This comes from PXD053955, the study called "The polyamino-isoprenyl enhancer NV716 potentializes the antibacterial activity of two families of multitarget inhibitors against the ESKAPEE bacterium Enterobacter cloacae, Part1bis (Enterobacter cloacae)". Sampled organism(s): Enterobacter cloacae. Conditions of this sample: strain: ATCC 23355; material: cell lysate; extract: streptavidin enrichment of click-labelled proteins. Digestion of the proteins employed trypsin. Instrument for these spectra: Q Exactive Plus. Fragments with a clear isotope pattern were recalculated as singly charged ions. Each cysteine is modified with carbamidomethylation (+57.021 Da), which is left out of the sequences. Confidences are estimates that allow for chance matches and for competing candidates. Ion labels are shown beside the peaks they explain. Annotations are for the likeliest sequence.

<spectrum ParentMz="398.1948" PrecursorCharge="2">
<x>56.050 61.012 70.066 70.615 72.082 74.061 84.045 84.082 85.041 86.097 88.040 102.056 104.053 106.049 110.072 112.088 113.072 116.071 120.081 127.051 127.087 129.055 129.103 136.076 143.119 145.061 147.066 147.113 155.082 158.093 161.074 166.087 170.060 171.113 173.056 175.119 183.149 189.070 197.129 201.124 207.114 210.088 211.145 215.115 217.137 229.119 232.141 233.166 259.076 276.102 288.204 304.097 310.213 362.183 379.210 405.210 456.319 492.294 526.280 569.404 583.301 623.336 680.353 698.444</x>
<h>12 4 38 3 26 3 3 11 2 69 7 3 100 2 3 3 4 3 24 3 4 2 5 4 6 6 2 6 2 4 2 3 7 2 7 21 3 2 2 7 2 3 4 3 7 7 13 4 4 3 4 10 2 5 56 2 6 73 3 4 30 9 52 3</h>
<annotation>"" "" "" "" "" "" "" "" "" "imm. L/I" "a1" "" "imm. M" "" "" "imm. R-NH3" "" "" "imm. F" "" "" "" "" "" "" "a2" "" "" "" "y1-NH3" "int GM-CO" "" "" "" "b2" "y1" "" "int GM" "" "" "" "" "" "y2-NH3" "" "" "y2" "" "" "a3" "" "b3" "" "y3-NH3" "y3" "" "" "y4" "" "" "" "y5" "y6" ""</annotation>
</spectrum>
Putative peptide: DGMLFGR, probability 99%
Mods: none
Mass error: +0.7 ppm
Explained intensity: 64%
Bond coverage: 6 of 6
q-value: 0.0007
From protein: Succinyl-diaminopimelate desuccinylase (dapE, A0A377LUS5)
Residues: 89-95
Protein's organism: Enterobacter cloacae
Precursor neutral mass: 794.375 Da